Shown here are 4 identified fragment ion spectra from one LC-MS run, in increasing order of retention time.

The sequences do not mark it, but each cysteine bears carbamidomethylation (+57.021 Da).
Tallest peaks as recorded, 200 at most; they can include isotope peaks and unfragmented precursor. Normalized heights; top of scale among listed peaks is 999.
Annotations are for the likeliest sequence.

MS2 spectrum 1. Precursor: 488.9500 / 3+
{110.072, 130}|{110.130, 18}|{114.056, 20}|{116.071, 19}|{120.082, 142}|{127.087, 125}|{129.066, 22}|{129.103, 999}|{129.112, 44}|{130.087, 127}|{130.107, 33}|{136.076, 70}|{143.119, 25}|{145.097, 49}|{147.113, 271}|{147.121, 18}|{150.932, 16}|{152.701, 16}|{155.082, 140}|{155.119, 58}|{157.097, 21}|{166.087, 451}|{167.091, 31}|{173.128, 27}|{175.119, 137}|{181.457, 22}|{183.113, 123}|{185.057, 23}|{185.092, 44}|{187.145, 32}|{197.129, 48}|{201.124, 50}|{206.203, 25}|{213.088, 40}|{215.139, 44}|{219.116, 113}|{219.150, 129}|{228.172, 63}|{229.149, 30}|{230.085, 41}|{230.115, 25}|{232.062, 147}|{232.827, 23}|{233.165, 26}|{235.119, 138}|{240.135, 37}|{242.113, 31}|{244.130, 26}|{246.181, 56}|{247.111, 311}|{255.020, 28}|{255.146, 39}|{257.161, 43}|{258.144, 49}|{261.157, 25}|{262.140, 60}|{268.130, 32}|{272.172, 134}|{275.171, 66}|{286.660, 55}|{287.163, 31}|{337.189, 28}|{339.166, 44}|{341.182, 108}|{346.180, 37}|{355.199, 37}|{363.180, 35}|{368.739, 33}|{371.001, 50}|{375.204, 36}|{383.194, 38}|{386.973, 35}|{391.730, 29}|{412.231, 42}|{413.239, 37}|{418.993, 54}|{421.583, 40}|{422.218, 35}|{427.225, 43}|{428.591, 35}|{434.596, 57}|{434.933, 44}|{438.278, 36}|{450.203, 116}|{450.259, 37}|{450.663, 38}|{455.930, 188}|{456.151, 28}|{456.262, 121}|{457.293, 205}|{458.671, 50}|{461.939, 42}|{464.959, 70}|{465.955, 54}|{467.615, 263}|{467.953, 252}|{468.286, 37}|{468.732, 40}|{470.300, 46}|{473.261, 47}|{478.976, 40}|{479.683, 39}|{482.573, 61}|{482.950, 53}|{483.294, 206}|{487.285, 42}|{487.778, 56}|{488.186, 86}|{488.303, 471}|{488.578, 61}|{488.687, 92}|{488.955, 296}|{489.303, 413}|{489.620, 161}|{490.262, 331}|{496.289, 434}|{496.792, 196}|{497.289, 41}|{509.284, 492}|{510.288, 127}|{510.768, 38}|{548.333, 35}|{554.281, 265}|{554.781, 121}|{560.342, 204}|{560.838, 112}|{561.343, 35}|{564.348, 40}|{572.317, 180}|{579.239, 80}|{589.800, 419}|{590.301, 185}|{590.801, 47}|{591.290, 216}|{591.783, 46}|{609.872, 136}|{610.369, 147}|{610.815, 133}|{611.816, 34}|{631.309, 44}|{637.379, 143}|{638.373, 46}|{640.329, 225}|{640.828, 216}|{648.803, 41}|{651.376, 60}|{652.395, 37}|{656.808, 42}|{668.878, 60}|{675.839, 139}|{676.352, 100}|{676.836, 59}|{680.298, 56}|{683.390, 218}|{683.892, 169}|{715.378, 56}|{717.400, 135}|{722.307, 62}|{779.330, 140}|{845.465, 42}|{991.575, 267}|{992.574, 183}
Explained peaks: 147.113 -> y1 +K, 275.171 -> y2 +Q, 412.231 -> y3 +H, 509.284 -> y4 +P, 255.146 -> y4 2+, 637.379 -> y5 +K, 991.575 -> y9, 496.289 -> y9 2+, 560.342 -> y10 2+ +K, 609.872 -> y11 2+ +V, 683.390 -> y12 2+ +M(+15.99), 455.930 -> y12 3+, 247.111 -> b2 +VM(+15.99), 346.180 -> b3 +V, 715.378 -> b7, 129.103 -> y1-H2O, 130.087 -> y1-NH3, 257.161 -> y2-H2O, 258.144 -> y2-NH3, 487.285 -> y9-H2O 2+, 183.113 -> b2-CH4SO, 564.348 -> b6-CH4SO, 219.116 -> a2, 467.615 -> precursor-CH4SO 3+, 482.950 -> precursor-H2O 3+, 488.955 -> precursor 3+, 242.113 -> internal PGS, 355.199 -> internal PGSI, 363.180 -> internal PHQ, 375.204 -> internal M(+15.99)VK, 483.294 -> internal PGSIK, 110.072 -> immonium H, 130.107 -> y1-H2O isotope, 456.262 -> y12 3+ isotope, 467.953 -> precursor-CH4SO 3+ isotope, 468.286 -> precursor-CH4SO 3+ 2nd isotope, 496.792 -> y9 2+ isotope, 497.289 -> y9 2+ 2nd isotope, 510.288 -> y4 isotope, 610.369 -> y11 2+ isotope, 683.892 -> y12 2+ isotope, 992.574 -> y9 isotope
Candidates:
1. VM(+15.99)VKPGSIKPHQK, confident, 99%
Precursor mass error: -0.1 ppm
From protein: Elongation factor Tu, mitochondrial (TUFM, P49411)
Location: 342-354

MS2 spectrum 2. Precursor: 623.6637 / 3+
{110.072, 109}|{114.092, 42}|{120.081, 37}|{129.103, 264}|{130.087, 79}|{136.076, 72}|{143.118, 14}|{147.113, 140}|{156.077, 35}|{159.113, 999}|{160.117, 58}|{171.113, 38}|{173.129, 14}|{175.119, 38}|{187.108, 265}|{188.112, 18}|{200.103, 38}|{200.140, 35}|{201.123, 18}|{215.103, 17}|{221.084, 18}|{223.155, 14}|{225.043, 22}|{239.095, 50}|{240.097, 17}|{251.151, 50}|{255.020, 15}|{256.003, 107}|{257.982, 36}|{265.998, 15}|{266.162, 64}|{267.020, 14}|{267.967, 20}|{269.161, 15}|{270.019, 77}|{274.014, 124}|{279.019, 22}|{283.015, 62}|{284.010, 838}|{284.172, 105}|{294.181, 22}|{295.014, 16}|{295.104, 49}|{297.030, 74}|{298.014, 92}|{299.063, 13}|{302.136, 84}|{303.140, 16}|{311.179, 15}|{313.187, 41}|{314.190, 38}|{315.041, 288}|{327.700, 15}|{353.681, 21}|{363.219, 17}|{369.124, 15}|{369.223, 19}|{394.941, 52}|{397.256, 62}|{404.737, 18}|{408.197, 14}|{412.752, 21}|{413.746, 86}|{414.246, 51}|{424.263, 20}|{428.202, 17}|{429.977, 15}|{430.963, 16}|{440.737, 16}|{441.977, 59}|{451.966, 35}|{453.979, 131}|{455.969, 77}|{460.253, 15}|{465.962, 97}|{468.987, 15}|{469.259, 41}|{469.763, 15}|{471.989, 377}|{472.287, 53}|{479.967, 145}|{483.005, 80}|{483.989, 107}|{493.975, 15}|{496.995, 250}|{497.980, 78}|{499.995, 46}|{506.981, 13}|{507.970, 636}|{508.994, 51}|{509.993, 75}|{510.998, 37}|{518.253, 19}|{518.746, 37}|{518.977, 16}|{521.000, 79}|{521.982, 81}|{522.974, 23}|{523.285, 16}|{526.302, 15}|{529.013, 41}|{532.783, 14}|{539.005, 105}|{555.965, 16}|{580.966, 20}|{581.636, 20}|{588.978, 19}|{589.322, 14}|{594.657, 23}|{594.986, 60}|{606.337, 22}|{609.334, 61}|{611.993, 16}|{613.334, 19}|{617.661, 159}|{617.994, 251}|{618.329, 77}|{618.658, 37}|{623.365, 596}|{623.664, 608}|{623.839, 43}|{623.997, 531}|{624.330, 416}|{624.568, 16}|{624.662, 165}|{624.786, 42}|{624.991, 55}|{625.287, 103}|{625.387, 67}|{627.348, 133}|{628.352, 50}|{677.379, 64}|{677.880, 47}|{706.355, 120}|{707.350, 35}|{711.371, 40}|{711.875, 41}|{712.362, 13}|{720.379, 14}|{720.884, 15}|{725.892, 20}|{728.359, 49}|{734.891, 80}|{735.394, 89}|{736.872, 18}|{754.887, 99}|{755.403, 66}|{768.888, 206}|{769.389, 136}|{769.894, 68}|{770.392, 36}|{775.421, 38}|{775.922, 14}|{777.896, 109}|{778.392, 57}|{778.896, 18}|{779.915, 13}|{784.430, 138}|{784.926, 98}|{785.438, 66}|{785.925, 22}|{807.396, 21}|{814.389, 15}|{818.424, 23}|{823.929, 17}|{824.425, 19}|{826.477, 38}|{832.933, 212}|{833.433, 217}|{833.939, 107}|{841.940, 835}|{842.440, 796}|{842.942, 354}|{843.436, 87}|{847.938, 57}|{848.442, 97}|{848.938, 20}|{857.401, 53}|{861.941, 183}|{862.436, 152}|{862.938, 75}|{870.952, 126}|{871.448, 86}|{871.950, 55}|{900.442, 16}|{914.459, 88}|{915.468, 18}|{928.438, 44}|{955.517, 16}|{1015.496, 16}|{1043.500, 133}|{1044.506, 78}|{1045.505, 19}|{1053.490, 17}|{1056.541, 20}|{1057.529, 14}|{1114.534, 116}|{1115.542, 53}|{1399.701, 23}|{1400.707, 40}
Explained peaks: 147.113 -> y1 +K, 284.172 -> y2 +H, 397.256 -> y3 +L, 526.302 -> y4 +E, 627.348 -> y5 +T, 826.477 -> y7 +AK, 413.746 -> y7 2+, 955.517 -> y8 +E, 677.379 -> y11 2+ +RLE, 734.891 -> y12 2+ +D, 784.430 -> y13 2+ +V, 523.285 -> y13 3+, 841.940 -> y14 2+ +D, 594.657 -> y15 3+ +V, 187.108 -> b2 +SV, 302.136 -> b3 +D, 914.459 -> b8, 1043.500 -> b9 +E, 1114.534 -> b10 +A, 736.872 -> b13 2+ +KTE, 861.941 -> b15 2+ +LH, 129.103 -> y1-H2O, 130.087 -> y1-NH3, 266.162 -> y2-H2O, 609.334 -> y5-H2O, 369.223 -> y6-H2O 2+, 404.737 -> y7-H2O 2+, 469.259 -> y8-H2O 2+, 725.892 -> y12-H2O 2+, 775.421 -> y13-H2O 2+, 832.933 -> y14-H2O 2+, 728.359 -> b13-NH3 2+, 159.113 -> a2, 617.661 -> precursor-H2O 3+, 617.994 -> precursor-NH3 3+, 623.664 -> precursor 3+, 110.072 -> immonium H, 160.117 -> a2 isotope, 188.112 -> b2 isotope, 303.140 -> b3 isotope, 414.246 -> y7 2+ isotope, 469.763 -> y8-H2O 2+ isotope, 618.329 -> precursor-NH3 3+ isotope, 618.658 -> precursor-NH3 3+ 2nd isotope, 623.997 -> precursor 3+ isotope, 624.330 -> precursor 3+ 2nd isotope, 624.662 -> precursor 3+ 3rd isotope, 628.352 -> y5 isotope, 677.880 -> y11 2+ isotope, 735.394 -> y12 2+ isotope, 775.922 -> y13-H2O 2+ isotope, 784.926 -> y13 2+ isotope, 833.433 -> y14-H2O 2+ isotope, 833.939 -> y14-H2O 2+ 2nd isotope, 842.440 -> y14 2+ isotope, 842.942 -> y14 2+ 2nd isotope, 843.436 -> y14 2+ 3rd isotope, 862.436 -> b15 2+ isotope, 862.938 -> b15 2+ 2nd isotope, 915.468 -> b8 isotope, 1044.506 -> b9 isotope, 1045.505 -> b9 2nd isotope, 1115.542 -> b10 isotope
Candidates:
1. SVDVDRLEEAKTELHK, confident, 99%
Precursor mass error: +2.8 ppm
From protein: ADP-ribosylation factor-like protein 4C (ARL4C, P56559)
Location: 95-110

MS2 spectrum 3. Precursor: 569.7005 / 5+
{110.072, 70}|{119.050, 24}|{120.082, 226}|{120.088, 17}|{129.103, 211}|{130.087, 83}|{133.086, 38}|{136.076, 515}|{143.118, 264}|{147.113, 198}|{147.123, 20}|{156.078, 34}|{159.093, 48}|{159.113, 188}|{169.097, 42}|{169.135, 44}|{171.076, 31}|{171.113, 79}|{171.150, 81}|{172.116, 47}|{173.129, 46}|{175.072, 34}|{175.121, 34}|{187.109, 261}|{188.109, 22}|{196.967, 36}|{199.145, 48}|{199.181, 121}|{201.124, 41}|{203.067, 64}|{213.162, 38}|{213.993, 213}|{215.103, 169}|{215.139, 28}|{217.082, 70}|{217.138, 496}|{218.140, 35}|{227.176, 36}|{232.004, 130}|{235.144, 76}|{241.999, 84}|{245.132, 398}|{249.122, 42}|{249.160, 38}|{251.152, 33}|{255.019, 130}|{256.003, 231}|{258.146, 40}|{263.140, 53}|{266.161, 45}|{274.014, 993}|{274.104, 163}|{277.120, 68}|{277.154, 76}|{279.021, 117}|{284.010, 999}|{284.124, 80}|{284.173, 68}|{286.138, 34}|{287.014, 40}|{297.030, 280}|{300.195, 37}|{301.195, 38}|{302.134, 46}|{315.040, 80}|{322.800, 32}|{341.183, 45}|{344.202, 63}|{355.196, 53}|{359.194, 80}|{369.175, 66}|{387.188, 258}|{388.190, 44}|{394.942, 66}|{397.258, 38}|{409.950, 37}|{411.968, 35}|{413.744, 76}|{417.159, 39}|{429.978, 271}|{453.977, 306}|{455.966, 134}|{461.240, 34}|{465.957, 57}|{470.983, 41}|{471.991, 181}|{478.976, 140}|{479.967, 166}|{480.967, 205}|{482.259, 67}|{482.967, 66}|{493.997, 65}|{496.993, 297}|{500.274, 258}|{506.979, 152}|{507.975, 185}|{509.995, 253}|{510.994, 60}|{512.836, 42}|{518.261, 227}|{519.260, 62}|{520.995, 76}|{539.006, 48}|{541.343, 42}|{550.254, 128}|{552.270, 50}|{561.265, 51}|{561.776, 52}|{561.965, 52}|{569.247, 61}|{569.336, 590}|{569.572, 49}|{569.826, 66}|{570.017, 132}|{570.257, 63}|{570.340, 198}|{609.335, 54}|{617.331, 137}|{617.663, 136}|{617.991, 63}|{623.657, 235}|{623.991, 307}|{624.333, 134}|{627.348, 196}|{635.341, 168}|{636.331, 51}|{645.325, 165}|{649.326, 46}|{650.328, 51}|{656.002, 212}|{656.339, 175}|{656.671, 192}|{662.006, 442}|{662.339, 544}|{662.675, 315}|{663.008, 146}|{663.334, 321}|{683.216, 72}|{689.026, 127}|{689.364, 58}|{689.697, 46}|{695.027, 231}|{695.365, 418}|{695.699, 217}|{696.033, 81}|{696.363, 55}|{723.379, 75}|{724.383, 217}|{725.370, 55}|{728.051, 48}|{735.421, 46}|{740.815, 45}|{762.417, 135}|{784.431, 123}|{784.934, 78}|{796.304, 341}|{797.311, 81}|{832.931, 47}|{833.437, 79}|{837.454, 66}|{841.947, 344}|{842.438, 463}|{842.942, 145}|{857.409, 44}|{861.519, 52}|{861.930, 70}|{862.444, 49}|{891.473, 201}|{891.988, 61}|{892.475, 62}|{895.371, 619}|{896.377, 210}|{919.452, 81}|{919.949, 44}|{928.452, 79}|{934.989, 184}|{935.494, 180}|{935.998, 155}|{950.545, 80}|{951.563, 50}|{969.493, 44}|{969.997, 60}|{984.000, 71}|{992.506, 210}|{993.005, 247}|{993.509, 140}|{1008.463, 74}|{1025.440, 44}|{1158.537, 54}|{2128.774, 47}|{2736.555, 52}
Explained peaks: 147.113 -> y1 +K, 284.173 -> y2 +H, 397.258 -> y3 +L, 627.348 -> y5 +TE, 413.744 -> y7 2+ +AK, 784.431 -> y13 2+, 841.947 -> y14 2+ +D, 891.473 -> y15 2+ +V, 934.989 -> y16 2+ +S, 623.657 -> y16 3+, 992.506 -> y17 2+ +D, 662.006 -> y17 3+, 695.027 -> y18 3+ +V, 728.051 -> y19 3+ +V, 217.082 -> b2 +TD, 274.104 -> b3 +G, 387.188 -> b4 +I, 500.274 -> b5 +I, 129.103 -> y1-H2O, 130.087 -> y1-NH3, 266.161 -> y2-H2O, 609.335 -> y5-H2O, 832.931 -> y14-H2O 2+, 833.437 -> y14-NH3 2+, 984.000 -> y17-NH3 2+, 369.175 -> b4-H2O, 482.259 -> b5-H2O, 645.325 -> b6-H2O, 359.194 -> a4, 284.124 -> internal VDS-H2O, 286.138 -> internal DGI, 302.134 -> internal VDS, 110.072 -> immonium H, 136.076 -> immonium Y, 388.190 -> b4 isotope, 623.991 -> y16 3+ isotope, 662.339 -> y17 3+ isotope, 662.675 -> y17 3+ 2nd isotope, 663.008 -> y17 3+ 3rd isotope, 695.365 -> y18 3+ isotope, 695.699 -> y18 3+ 2nd isotope, 696.033 -> y18 3+ 3rd isotope, 784.934 -> y13 2+ isotope, 935.494 -> y16 2+ isotope, 935.998 -> y16 2+ 2nd isotope, 993.005 -> y17 2+ isotope, 993.509 -> y17 2+ 2nd isotope
Candidates:
1. TDGIIYVVDSVDVDRLEEAKTELHK, confident, 99%
Precursor mass error: +3.8 ppm
From protein: ADP-ribosylation factor-like protein 4C (ARL4C, P56559)
Location: 86-110

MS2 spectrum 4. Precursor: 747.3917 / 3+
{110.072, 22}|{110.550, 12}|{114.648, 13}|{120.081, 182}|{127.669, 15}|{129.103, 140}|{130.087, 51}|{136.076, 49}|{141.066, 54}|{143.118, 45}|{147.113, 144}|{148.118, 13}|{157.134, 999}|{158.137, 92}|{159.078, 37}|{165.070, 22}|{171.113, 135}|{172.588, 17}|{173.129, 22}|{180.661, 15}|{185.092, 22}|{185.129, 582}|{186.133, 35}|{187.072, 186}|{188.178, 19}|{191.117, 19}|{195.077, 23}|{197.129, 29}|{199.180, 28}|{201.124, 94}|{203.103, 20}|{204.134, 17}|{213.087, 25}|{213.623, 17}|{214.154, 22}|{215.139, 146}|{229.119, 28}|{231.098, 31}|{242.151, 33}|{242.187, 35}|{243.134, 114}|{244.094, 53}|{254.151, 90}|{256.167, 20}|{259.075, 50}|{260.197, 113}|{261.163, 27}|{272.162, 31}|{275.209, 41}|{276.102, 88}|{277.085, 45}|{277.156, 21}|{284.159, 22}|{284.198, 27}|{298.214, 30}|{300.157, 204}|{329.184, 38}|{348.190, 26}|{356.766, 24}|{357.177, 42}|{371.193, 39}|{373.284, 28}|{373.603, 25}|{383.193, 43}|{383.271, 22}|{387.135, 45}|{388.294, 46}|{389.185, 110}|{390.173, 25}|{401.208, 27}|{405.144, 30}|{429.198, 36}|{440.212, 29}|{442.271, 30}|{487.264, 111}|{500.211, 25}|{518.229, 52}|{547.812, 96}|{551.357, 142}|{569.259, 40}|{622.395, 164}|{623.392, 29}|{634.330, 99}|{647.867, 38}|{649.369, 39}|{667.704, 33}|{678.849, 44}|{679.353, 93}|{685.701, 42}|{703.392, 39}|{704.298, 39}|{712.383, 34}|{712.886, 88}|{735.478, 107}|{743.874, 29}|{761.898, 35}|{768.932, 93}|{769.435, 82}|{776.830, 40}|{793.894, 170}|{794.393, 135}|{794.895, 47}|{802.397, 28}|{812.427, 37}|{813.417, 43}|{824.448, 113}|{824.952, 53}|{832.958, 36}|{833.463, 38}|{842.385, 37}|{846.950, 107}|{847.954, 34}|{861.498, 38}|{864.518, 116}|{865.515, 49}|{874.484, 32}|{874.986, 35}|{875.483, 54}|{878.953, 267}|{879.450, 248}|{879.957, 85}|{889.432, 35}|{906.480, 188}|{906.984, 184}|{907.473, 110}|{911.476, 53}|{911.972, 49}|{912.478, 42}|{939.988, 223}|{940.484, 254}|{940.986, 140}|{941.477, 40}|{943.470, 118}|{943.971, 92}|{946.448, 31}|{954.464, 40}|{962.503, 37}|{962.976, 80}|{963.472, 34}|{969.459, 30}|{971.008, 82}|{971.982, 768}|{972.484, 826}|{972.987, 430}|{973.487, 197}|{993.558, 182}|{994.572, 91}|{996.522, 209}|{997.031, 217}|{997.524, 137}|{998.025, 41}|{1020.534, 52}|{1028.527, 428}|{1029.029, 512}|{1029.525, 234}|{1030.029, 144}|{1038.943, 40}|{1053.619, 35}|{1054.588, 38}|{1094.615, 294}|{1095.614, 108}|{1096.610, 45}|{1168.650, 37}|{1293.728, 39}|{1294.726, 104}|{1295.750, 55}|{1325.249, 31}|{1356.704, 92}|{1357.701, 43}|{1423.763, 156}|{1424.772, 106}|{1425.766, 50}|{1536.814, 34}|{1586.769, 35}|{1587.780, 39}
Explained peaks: 147.113 -> y1 +K, 260.197 -> y2 +L, 373.284 -> y3 +I, 649.369 -> y5 +EM(+15.99), 812.427 -> y6 +Y, 1053.619 -> y8 +KL, 1168.650 -> y9 +D, 1356.704 -> y11 +GM, 678.849 -> y11 2+, 1586.769 -> y13 +TE, 793.894 -> y13 2+, 878.953 -> y15 2+ +GL, 943.470 -> y16 2+ +E, 971.982 -> y17 2+ +G, 1028.527 -> y18 2+ +I, 185.129 -> b2 +AI, 298.214 -> b3 +I, 129.103 -> y1-H2O, 130.087 -> y1-NH3, 242.187 -> y2-H2O, 761.898 -> y13-CH4SO 2+, 846.950 -> y15-CH4SO 2+, 911.476 -> y16-CH4SO 2+, 939.988 -> y17-CH4SO 2+, 962.976 -> y17-H2O 2+, 996.522 -> y18-CH4SO 2+, 157.134 -> a2, 244.094 -> internal GEG, 254.151 -> internal GLT-H2O, 272.162 -> internal GLT, 284.198 -> internal IIG, 357.177 -> internal IGEG, 390.173 -> internal EM(+15.99)I, 401.208 -> internal EGLT, 136.076 -> immonium Y, 148.118 -> y1 isotope, 158.137 -> a2 isotope, 186.133 -> b2 isotope, 794.393 -> y13 2+ isotope, 794.895 -> y13 2+ 2nd isotope, 879.450 -> y15 2+ isotope, 879.957 -> y15 2+ 2nd isotope, 911.972 -> y16-CH4SO 2+ isotope, 912.478 -> y16-CH4SO 2+ 2nd isotope, 940.484 -> y17-CH4SO 2+ isotope, 940.986 -> y17-CH4SO 2+ 2nd isotope, 943.971 -> y16 2+ isotope, 963.472 -> y17-H2O 2+ isotope, 972.484 -> y17 2+ isotope, 972.987 -> y17 2+ 2nd isotope, 973.487 -> y17 2+ 3rd isotope, 997.031 -> y18-CH4SO 2+ isotope, 997.524 -> y18-CH4SO 2+ 2nd isotope, 998.025 -> y18-CH4SO 2+ 3rd isotope, 1029.029 -> y18 2+ isotope, 1029.525 -> y18 2+ 2nd isotope, 1030.029 -> y18 2+ 3rd isotope, 1357.701 -> y11 isotope, 1587.780 -> y13 isotope
Candidates:
1. AIIGEGLTEGMDKLYEM(+15.99)ILK, confident, 99%
Precursor mass error: +2.4 ppm
From protein: ADP-ribosylation factor-like protein 4C (ARL4C, P56559)
Location: 162-181
Probable second peptide in the scan: ADLEM(+15.99)QIESLTEELAYLKK [z=3] - 187.072 -> b2, 275.209 -> y2, 300.157 -> b3, 388.294 -> y3, 429.198 -> b4, 551.357 -> y4, 622.395 -> y5, 704.298 -> b6, 735.478 -> y6, 864.518 -> y7, 1094.615 -> y9, 1294.726 -> y11

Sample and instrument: Species of origin: Homo sapiens. Which fragmentation method? HCD.